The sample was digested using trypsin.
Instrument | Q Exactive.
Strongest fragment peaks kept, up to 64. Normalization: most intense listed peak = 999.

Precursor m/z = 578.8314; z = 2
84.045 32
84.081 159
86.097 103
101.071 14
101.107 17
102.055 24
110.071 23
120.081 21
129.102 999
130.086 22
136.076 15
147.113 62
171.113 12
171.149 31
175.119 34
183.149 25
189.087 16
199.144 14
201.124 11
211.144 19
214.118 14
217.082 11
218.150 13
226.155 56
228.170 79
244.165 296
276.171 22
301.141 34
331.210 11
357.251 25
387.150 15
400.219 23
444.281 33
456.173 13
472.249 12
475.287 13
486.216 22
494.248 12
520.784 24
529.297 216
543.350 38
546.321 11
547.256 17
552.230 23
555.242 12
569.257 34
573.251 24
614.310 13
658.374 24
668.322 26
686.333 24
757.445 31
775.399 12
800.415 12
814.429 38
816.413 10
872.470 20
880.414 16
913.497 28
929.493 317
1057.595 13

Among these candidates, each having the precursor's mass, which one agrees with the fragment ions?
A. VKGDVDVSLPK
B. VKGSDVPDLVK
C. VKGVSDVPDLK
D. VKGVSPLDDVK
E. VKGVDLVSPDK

It is A, VKGDVDVSLPK.

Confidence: fairly high
Close rivals: VKGDVDVTVPK (very low)
What each peak is (first sequence): 147.11 -> y1 | 244.17 -> y2 | 357.25 -> y3 | 444.28 -> y4 | 543.35 -> y5 | 658.37 -> y6 | 757.45 -> y7 | 872.47 -> y8 | 929.49 -> y9 | 1057.60 -> y10 | 529.30 -> y10(2+) | 228.17 -> b2 | 400.22 -> b4 | 614.31 -> b6 | 800.42 -> b8 | 913.50 -> b9 | 129.10 -> y1-H2O | 130.09 -> y1-NH3 | 226.16 -> y2-H2O | 520.78 -> y10-NH3(2+) | 211.14 -> b2-NH3 | 201.12 -> SL internal | 387.15 -> GDVD internal | 84.08 -> imm K-NH3 | 86.10 -> imm L/I | 101.11 -> imm K